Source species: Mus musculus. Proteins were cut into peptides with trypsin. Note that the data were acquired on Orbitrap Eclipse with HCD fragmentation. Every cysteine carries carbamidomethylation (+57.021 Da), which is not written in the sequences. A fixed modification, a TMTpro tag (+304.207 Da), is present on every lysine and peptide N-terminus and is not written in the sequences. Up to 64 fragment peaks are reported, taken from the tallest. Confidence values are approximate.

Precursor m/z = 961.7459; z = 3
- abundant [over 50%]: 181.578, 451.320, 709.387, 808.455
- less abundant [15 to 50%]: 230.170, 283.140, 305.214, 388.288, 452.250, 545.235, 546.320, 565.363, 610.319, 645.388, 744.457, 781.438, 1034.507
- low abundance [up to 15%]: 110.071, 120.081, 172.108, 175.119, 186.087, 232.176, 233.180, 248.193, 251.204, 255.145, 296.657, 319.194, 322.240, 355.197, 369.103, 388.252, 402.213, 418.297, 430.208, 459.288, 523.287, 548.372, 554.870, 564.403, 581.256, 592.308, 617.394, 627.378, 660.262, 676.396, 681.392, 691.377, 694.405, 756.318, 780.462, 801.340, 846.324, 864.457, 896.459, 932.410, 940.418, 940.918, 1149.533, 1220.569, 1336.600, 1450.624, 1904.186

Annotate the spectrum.
808.455  b(5)+
451.320  y(1)+
709.387  b(4)+
744.457  b(5)-CH4SO+
645.388  b(4)-CH4SO+
283.140  internal PGQ
305.214  whole tag
565.363  y(2)+
610.319  b(3)+
781.438  y(4)+
452.250  b(1)+
546.320  b(3)-CH4SO+
545.235  internal PGQFD
681.392  a(4)+
694.405  y(3)+
660.262  internal PGQFDD
430.208  internal PGQF
120.081  immonium F
523.287  b(2)+
691.377  b(4)-H2O+
780.462  a(5)+
940.418  precursor-CH4SO+++
896.459  y(5)+
676.396  y(3)-H2O+
459.288  b(2)-CH4SO+
592.308  b(3)-H2O+

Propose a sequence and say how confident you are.
#1 M(+15.99)ASVVPGQFDDADS(+79.97)S(+79.97)DSENK 0.99

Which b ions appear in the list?
b1, b2, b3, b4 and b5.

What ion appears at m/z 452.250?
m/z 452.250, ion b(1)+, the first residue (M), charge 1+.